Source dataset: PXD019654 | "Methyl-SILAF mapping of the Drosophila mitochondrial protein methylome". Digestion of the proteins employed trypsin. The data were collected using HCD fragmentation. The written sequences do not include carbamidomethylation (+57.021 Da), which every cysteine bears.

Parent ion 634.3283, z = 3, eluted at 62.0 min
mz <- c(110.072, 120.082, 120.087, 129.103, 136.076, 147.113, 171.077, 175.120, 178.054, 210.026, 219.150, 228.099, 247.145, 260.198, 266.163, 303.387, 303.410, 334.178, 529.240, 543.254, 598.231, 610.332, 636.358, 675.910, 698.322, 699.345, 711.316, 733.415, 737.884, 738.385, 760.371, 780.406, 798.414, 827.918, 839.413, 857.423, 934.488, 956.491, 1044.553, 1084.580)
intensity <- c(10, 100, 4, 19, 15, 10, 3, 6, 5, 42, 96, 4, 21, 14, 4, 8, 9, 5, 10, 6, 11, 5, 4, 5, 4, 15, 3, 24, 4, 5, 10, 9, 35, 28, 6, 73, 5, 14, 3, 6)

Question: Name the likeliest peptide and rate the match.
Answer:
1. FVSTASSHKVPPCQDLK (confident)

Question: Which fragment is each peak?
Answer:
imm H 110.072
imm F 120.082
y1-H2O 129.103
y1 147.113
a2 219.150
b2 247.145
y2 260.198
HK internal 266.163
b3 334.178
PPCQD internal 598.231
PPCQDL internal 711.316
y6 760.371
y15^2 827.918
y7-H2O 839.413
y7 857.423
y8 956.491
b10 1044.553
y9 1084.580